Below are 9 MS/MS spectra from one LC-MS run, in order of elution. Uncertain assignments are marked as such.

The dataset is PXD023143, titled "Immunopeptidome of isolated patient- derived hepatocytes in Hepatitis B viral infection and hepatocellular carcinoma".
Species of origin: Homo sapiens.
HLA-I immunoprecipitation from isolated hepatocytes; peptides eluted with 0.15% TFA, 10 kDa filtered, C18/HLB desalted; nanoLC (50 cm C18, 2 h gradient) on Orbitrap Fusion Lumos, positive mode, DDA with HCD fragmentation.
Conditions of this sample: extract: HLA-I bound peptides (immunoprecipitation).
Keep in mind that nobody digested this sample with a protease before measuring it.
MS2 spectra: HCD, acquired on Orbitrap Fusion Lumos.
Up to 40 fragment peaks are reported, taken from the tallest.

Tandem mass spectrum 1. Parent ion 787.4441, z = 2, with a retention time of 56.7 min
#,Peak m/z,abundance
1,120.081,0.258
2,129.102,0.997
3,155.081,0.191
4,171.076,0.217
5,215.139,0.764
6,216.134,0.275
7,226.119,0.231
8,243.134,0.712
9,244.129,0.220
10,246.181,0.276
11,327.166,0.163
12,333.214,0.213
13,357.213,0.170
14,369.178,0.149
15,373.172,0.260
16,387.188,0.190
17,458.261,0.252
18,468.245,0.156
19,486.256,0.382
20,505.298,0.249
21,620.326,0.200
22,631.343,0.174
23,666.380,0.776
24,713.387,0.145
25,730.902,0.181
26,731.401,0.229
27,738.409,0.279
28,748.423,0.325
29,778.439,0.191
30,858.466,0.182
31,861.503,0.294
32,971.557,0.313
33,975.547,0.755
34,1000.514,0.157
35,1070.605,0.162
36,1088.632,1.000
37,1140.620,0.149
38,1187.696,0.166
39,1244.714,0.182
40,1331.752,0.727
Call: IESGVINLKDATSKV
Match probability: 99%
Other possibilities: none close
Calculated mass: 1572.8723 Da
Protein: ATP synthase F(1) complex subunit beta, mitochondrial (ATP5F1B, P06576)
Order taken from the database: K14-V15
Fragment matches:
| m/z | ion |
|---|---|
| 1088.632 | y(10) |
| 666.380 | y(13)++ |
| 215.139 | a(2) |
| 975.547 | y(9) |
| 1331.752 | y(13) |
| 243.134 | b(2) |
| 486.256 | b(5) |
| 748.423 | y(7) |
| 861.503 | y(8) |
| 246.181 | y(2) |
| 216.134 | internal SK |
| 373.172 | internal ESGV |
| 458.261 | a(5) |
| 505.298 | y(5) |
| 731.401 | y(14)++ M+1 |
| 244.129 | internal KD |
| 333.214 | y(3) |
| 620.326 | y(6) |
| 778.439 | precursor-H2O++ |
| 387.188 | b(4) |
| 1244.714 | y(12) |
| 730.902 | y(14)++ |
| 357.213 | internal LKD |
| 1187.696 | y(11) |
| 468.245 | b(5)-H2O |
| 1140.620 | b(11) |
| 369.178 | b(4)-H2O |
| 713.387 | b(7) |

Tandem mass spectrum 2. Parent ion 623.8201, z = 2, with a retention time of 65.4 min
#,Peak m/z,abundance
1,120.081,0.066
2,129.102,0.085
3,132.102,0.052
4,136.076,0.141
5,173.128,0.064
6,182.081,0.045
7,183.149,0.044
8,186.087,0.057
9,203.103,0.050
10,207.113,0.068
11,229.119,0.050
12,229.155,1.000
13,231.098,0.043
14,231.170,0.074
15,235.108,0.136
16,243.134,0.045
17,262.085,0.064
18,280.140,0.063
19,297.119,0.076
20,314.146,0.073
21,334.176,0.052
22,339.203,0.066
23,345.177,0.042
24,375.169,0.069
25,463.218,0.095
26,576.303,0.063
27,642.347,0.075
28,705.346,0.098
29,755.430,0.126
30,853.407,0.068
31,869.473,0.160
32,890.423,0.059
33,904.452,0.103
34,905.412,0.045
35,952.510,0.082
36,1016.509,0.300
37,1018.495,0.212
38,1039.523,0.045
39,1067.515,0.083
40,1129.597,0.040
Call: YAVELEGQQPI
Match probability: 99%
Other possibilities: none close
Calculated mass: 1245.6241 Da
Protein: Delta-1-pyrroline-5-carboxylate dehydrogenase, mitochondrial (ALDH4A1, P30038)
Order taken from the database: Y1-A2, G7-Q8
Fragment matches:
| m/z | ion |
|---|---|
| 229.155 | y(2) |
| 136.076 | immonium Y |
| 235.108 | b(2) |
| 705.346 | b(6) |
| 463.218 | b(4) |
| 314.146 | internal GQQ |
| 207.113 | a(2) |
| 339.203 | y(3)-H2O |
| 576.303 | b(5) |
| 890.423 | b(8) |
| 186.087 | internal GQ |
| 132.102 | y(1) |
| 334.176 | b(3) |
| 229.119 | internal VE |
| 243.134 | internal EL |
Probable co-eluting peptide: TELERAFGYY [z=2] - y(1) 182.081, b(2) 231.098, b(8) 904.452, y(7) 905.412, y(8) 1018.495, b(9) 1067.515

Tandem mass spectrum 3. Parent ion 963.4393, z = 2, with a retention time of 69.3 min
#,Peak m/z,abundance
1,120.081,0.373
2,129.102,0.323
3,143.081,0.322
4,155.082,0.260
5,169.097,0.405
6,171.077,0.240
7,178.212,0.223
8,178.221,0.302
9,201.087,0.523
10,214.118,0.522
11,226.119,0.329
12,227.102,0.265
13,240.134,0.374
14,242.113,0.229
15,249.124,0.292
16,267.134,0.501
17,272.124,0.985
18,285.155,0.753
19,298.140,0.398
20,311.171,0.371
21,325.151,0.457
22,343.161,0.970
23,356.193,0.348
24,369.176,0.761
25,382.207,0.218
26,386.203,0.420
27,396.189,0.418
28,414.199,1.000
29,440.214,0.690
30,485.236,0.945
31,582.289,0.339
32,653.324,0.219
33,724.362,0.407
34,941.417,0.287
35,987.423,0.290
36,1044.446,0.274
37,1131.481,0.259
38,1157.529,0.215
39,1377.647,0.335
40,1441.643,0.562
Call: AEAAAAPAAASGPNQM[Oxidation]SFTF
Match probability: 98%
Other possibilities: none close
Calculated mass: 1924.8625 Da
Protein: ATP synthase F(1) complex subunit delta, mitochondrial (ATP5F1D, P30049)
Order taken from the database: A1-E2, P13-F18, T19-F20
Fragment matches:
| m/z | ion |
|---|---|
| 414.199 | b(5) |
| 272.124 | b(3) |
| 343.161 | b(4) |
| 485.236 | b(6) |
| 285.155 | internal AAAA |
| 1441.643 | y(14) |
| 201.087 | b(2) |
| 214.118 | internal AAA |
| 267.134 | y(2) |
| 325.151 | b(4)-H2O |
| 386.203 | a(5) |
| 396.189 | b(5)-H2O |
| 724.362 | b(9) |
| 169.097 | internal AP |
| 240.134 | internal AAP |
| 120.081 | immonium F |
| 311.171 | internal AAAP |
| 582.289 | b(7) |
| 1377.647 | y(14)-CH4SO |
| 143.081 | internal AA |
| 249.124 | y(2)-H2O |
| 987.423 | y(8) |
| 1044.446 | y(9) |
| 155.082 | internal GP |
| 1131.481 | y(10) |
| 242.113 | internal SGP |
| 653.324 | b(8) |

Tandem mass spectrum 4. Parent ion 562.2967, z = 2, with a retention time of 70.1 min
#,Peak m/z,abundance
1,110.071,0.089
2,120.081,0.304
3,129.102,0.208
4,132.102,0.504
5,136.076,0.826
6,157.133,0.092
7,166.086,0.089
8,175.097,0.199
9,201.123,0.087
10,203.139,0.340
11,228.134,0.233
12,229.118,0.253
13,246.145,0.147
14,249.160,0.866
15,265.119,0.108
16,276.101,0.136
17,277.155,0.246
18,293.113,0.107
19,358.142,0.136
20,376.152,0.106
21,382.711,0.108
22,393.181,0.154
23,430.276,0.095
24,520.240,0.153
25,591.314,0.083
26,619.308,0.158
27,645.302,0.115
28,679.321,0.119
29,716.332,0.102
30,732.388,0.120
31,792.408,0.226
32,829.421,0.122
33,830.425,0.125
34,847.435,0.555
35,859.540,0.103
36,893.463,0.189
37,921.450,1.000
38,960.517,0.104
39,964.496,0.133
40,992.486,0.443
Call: YIMRDLEAL
Match probability: 99%
Other possibilities: none close
Calculated mass: 1122.5743 Da
Protein: Phosphoglucomutase-like protein 5 (PGM5, Q15124)
Order taken from the database: M3-D5
Fragment matches:
| m/z | ion |
|---|---|
| 921.450 | b(7) |
| 249.160 | a(2) |
| 136.076 | immonium Y |
| 847.435 | y(7) |
| 132.102 | y(1) |
| 992.486 | b(8) |
| 203.139 | y(2) |
| 229.118 | internal DL |
| 277.155 | b(2) |
| 792.408 | b(6) |
| 964.496 | a(8) |
| 830.425 | y(7)-H2O M+1 |
| 829.421 | y(7)-H2O |
| 679.321 | b(5) |
| 960.517 | y(8) |
| 201.123 | internal DL-CO |

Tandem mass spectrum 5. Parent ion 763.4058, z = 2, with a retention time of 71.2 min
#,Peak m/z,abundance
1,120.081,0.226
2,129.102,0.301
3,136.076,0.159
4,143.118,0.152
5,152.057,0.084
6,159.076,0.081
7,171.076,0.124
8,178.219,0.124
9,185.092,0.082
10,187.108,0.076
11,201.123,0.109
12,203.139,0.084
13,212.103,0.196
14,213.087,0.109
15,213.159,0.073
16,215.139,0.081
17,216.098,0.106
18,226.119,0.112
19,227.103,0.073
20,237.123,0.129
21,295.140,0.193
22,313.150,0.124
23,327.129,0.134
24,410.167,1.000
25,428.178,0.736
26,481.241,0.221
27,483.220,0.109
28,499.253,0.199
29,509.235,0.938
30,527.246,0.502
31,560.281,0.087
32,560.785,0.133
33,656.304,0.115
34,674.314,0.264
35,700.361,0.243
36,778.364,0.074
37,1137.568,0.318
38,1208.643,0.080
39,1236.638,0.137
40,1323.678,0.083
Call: IFRFTQAGSEVSAL
Match probability: 60%
Other possibilities: none close
Fragment matches:
| m/z | ion |
|---|---|
| 1137.568 | b(10) |
| 120.081 | immonium F |
| 1236.638 | b(11) |
| 560.785 | b(10)-NH3++ |
| 560.281 | b(10)-H2O++ |
| 203.139 | y(2) |
| 1323.678 | b(12) |
| 1208.643 | a(11) |

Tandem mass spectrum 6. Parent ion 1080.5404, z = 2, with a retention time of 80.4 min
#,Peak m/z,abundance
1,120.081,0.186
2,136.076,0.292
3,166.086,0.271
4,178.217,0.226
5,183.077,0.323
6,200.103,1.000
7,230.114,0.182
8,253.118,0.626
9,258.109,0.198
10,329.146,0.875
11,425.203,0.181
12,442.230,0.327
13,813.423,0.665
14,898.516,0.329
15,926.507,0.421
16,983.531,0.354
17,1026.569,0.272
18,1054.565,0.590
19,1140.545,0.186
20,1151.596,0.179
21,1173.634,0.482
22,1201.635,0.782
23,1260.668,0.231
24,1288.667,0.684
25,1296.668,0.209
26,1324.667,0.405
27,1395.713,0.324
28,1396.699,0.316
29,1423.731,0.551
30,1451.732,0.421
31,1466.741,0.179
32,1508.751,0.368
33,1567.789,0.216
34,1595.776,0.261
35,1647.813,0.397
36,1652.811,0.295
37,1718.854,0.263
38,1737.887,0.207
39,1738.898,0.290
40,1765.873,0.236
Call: AQELAGSRIGAFSYGSGLAASF
Match probability: 99%
Other possibilities: none close
Calculated mass: 2159.0647 Da
Protein: Hydroxymethylglutaryl-CoA synthase, mitochondrial (HMGCS2, P54868)
Order taken from the database: A1-Q2, G6-R8, L18-A20
Fragment matches:
| m/z | ion |
|---|---|
| 200.103 | b(2) |
| 329.146 | b(3) |
| 1201.635 | b(12) |
| 1288.667 | b(13) |
| 813.423 | b(8) |
| 253.118 | y(2) |
| 1054.565 | b(11) |
| 1423.731 | a(14) |
| 1173.634 | a(12) |
| 926.507 | b(9) |
| 1451.732 | b(14) |
| 1647.813 | y(17) |
| 1508.751 | b(15) |
| 983.531 | b(10) |
| 898.516 | a(9) |
| 442.230 | b(4) |
| 183.077 | b(2)-NH3 |
| 1652.811 | b(17) |
| 136.076 | immonium Y |
| 1026.569 | a(11) |
| 166.086 | y(1) |
| 1718.854 | y(18) |
| 1595.776 | b(16) |
| 1260.668 | a(13) |
| 1567.789 | a(16) |
| 258.109 | internal QE |
| 120.081 | immonium F |
| 230.114 | internal AAS |
| 425.203 | b(4)-NH3 |

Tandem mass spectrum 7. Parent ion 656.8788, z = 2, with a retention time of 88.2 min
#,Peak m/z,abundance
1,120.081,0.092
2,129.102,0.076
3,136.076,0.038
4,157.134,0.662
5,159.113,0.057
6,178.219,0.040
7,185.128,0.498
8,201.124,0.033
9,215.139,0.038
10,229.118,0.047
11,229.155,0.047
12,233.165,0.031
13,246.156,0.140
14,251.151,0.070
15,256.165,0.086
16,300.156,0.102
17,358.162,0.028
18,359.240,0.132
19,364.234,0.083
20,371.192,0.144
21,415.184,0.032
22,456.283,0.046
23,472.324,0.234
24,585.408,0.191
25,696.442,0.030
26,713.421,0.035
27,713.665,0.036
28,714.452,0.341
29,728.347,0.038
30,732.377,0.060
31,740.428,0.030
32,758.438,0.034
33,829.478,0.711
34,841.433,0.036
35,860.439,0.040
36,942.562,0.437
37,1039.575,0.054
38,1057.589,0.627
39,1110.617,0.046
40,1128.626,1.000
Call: ALADLDELLIRA
Match probability: 99%
Other possibilities: none close
Calculated mass: 1311.7398 Da
Protein: Basement membrane-specific heparan sulfate proteoglycan core protein (HSPG2, P98160)
Order taken from the database: A1-L2, R11-A12
Fragment matches:
| m/z | ion |
|---|---|
| 1128.626 | y(10) |
| 829.478 | y(7) |
| 157.134 | a(2) |
| 1057.589 | y(9) |
| 185.128 | b(2) |
| 942.562 | y(8) |
| 714.452 | y(6) |
| 472.324 | y(4) |
| 585.408 | y(5) |
| 371.192 | b(4) |
| 246.156 | y(2) |
| 359.240 | y(3) |
| 300.156 | internal LAD |
| 256.165 | b(3) |
| 1039.575 | y(9)-H2O |
| 229.118 | internal DL |
| 1110.617 | y(10)-H2O |
| 728.347 | b(7) |
| 841.433 | b(8) |
| 201.124 | internal DL-CO |
| 415.184 | internal ADLD |
| 696.442 | y(6)-H2O |
| 358.162 | internal LDE |

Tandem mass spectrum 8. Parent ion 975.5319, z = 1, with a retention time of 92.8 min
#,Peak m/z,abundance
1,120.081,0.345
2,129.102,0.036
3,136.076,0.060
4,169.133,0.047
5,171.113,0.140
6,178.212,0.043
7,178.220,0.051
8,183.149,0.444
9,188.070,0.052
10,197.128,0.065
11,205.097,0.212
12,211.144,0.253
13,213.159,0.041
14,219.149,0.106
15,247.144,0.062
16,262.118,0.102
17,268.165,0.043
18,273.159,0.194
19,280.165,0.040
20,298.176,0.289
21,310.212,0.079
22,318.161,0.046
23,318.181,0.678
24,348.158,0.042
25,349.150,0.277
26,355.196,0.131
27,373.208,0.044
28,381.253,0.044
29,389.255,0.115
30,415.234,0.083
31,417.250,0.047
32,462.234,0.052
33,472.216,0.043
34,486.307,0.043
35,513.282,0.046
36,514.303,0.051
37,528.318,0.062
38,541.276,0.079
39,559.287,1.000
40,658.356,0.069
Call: VAFVPISGW
Match probability: 99%
Other possibilities: none close
Calculated mass: 974.5226 Da
Order taken from the database: V1-A2
Fragment matches:
| m/z | ion |
|---|---|
| 559.287 | y(5) |
| 318.181 | b(3) |
| 183.149 | internal PI-CO |
| 120.081 | immonium F |
| 298.176 | internal PIS |
| 349.150 | y(3) |
| 211.144 | internal PI |
| 205.097 | y(1) |
| 171.113 | b(2) |
| 355.196 | internal PISG |
| 389.255 | a(4) |
| 219.149 | internal FV-CO |
| 262.118 | y(2) |
| 415.234 | internal AFVP |
| 541.276 | y(5)-H2O |
| 310.212 | internal VPI |
| 658.356 | y(6) |
| 197.128 | internal VP |
| 247.144 | internal FV |
| 462.234 | y(4) |
| 514.303 | b(5) |
| 417.250 | b(4) |
| 169.133 | internal VP-CO |
| 486.307 | a(5) |
| 280.165 | internal PIS-H2O |

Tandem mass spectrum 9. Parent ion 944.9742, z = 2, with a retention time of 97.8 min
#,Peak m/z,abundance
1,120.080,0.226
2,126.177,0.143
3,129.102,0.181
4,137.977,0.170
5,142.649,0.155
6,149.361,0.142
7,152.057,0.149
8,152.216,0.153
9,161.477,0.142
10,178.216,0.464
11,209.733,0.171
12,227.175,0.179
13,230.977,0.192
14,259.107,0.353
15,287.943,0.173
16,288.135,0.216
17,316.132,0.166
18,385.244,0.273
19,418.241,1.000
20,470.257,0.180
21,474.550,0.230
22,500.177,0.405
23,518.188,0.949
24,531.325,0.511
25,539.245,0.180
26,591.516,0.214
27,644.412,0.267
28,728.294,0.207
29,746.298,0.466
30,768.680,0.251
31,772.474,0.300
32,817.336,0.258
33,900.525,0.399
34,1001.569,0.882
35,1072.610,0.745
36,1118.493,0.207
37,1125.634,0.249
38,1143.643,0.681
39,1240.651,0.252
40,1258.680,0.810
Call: [Gln->pyro-Glu]-QFGSDLDAATQQLLSRGV
Match probability: 99%
Other possibilities: none close
Calculated mass: 1887.9327 Da
Protein: ATP synthase F(1) complex subunit alpha, mitochondrial (ATP5F1A, P25705)
Order taken from the database: Q1-F2, S4-D5, S15-V18
Fragment matches:
| m/z | ion |
|---|---|
| 418.241 | y(4) |
| 518.188 | b(5) |
| 1001.569 | y(9) |
| 1258.680 | y(12) |
| 1072.610 | y(10) |
| 1143.643 | y(11) |
| 531.325 | y(5) |
| 746.298 | b(7) |
| 500.177 | b(5)-H2O |
| 900.525 | y(8) |
| 259.107 | b(2) |
| 772.474 | y(7) |
| 644.412 | y(6) |
| 817.336 | b(8) |
| 1240.651 | y(12)-H2O |
| 1125.634 | y(11)-H2O |
| 120.080 | immonium F |
| 288.135 | a(3) |
| 728.294 | b(7)-H2O |
| 227.175 | internal LL |
| 316.132 | b(3) |